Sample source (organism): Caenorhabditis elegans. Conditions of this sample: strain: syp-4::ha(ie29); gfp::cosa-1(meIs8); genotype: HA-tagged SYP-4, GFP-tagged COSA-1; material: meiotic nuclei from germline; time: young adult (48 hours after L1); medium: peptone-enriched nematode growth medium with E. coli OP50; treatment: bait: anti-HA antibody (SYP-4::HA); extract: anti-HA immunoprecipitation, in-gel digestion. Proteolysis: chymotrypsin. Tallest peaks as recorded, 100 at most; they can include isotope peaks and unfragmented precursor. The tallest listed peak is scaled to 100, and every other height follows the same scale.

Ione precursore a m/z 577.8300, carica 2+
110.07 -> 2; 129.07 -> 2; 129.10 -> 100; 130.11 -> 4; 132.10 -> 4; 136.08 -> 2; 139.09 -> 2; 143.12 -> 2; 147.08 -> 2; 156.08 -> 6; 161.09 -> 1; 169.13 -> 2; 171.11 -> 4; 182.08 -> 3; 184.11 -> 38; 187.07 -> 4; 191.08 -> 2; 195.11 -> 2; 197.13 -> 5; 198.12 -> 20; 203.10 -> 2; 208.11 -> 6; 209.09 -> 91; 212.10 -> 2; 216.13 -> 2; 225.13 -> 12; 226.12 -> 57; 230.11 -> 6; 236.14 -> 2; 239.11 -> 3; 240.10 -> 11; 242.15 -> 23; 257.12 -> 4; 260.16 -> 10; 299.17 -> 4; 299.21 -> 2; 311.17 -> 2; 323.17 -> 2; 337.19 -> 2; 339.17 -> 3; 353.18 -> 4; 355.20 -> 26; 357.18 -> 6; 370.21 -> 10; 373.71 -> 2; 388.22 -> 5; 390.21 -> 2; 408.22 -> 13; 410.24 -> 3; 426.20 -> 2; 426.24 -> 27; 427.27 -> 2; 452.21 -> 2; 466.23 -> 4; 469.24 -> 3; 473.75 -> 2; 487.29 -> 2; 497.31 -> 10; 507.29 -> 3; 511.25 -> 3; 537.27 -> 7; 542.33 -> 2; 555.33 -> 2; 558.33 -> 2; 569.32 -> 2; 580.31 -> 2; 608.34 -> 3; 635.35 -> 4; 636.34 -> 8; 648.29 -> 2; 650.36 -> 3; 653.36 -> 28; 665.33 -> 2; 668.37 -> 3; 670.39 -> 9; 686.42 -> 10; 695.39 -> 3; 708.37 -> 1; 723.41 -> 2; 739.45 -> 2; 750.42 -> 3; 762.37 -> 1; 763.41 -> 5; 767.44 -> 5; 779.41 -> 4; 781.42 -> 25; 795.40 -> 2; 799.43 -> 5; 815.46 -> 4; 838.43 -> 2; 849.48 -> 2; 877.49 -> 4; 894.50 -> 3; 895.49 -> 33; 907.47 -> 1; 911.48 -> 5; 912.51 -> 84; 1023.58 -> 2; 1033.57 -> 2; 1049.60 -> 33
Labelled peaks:
y1 +L: 132.10
y2 +Q: 260.16
y3 +Q: 388.22
y4 +V: 487.29
y5 +A: 558.33
y6 +K: 686.42
y7 +E: 815.46
y8 +P: 912.51
b4: 469.24
b5(2+) +K: 299.17
b6 +A: 668.37
b7 +V: 767.44
y2-H2O: 242.15
y3-H2O: 370.21
y8-H2O: 894.50
y9-NH3: 1023.58
b2-H2O: 225.13
b2-NH3: 226.12
b3-NH3: 323.17
b4-NH3: 452.21
b5-NH3: 580.31
b6-H2O: 650.36
b7-NH3: 750.42
b8-H2O: 877.49
a7: 739.45
precursor-NH3(2+): 569.32
internal KAV: 299.21
internal KPE-H2O: 337.19
internal KPE: 355.20
internal PEKA: 426.24
internal KAVQ: 427.27
internal PEKAVQ: 653.36
Likeliest peptide: NKPEKAVQQL
Assignment confidence: firm
Modifications: none
Chemical formula: C50H87N15O16
Calculated mass: 1153.6455 Da
Precursor error: -0.1 ppm
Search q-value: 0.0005
Protein match: Synaptonemal complex protein 4 (syp-4, Q9N5K3)
Position in protein: 279-288
Species: Caenorhabditis elegans
Measured neutral mass: 1153.645 Da
Specificity: one end was not made by the enzyme
Order taken from the database: N1-K2